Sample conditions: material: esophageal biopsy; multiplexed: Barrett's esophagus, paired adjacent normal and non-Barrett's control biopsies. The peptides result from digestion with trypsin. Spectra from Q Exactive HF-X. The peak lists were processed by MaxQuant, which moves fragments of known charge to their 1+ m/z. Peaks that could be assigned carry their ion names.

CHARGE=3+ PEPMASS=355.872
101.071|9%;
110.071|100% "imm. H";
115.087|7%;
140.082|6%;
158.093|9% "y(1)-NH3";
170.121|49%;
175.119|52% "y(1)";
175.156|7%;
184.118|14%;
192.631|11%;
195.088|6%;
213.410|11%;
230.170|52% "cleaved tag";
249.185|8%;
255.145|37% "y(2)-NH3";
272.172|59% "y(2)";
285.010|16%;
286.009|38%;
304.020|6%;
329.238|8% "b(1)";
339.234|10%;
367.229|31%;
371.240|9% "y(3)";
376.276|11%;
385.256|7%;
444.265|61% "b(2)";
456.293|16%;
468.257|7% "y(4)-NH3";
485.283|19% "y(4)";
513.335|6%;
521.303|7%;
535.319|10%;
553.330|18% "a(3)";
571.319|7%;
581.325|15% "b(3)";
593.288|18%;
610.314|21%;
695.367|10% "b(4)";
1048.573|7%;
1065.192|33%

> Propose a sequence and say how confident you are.
(+229.16)-VDHNVPR
P(correct): 0.99

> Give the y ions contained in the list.
y1, y2, y3 and y4.